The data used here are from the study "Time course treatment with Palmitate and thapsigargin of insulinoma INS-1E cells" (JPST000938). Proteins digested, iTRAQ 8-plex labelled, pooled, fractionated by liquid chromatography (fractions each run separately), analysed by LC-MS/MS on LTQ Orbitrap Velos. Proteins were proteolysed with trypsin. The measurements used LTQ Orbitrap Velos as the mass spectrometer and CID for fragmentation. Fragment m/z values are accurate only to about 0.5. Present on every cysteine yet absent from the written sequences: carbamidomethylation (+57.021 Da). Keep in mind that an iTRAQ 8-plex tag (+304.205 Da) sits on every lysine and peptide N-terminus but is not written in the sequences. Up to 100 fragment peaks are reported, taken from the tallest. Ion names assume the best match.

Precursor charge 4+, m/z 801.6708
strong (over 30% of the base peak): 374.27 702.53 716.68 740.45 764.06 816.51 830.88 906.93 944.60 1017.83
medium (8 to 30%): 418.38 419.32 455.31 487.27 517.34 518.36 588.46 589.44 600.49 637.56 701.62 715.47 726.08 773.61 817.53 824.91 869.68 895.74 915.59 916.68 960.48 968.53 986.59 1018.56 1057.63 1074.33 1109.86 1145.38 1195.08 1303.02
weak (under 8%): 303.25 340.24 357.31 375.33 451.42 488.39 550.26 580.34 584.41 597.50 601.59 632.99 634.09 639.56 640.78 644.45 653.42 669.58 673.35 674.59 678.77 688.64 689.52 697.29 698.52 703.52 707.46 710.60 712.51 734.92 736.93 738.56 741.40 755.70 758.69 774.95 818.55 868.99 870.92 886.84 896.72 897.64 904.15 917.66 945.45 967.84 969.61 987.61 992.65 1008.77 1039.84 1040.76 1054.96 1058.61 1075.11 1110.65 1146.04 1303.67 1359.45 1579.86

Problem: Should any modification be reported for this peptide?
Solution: Yes. On the peptide: oxidation on M8.

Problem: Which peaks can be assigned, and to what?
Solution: 303.25 y2 +QR; 374.27 y3 +A; 487.27 y4 +L; 600.49 y5 +I; 715.47 y6 +D; 816.51 y7 +T; 915.59 y8 +V; 986.59 y9 +A; 1057.63 y10 +A; 726.08 b10^2+; 1579.86 b11 +E; 895.74 b13^2+ +PL; 1017.83 b15^2+ +ED; 1074.33 b16^2+ +I; 1109.86 b17^2+ +A; 1145.38 b18^2+ +A; 1195.08 b19^2+ +V; 1303.02 b21^2+ +TD; 1359.45 b22^2+ +I; 897.64 y8-18; 968.53 y9-18; 960.48 b14^2+ or y18-18^2+; 375.33 y3 iso1; 488.39 y4 iso1; 601.59 y5 iso1; 817.53 y7 iso1; 916.68 y8 iso1; 987.61 y9 iso1; 1058.61 y10 iso1

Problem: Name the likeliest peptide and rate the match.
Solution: QGSLYHEM(ox)AIEPLEDIAAVTDILAQR - 99%

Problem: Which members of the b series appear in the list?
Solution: b10, b11, b13, b15, b16, b17, b18, b19, b21 and b22.

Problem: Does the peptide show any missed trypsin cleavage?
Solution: Missed sites: 0.

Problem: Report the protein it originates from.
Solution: Rhotekin (Rtkn, Q6V7V2, Rattus norvegicus), residues 433 to 458.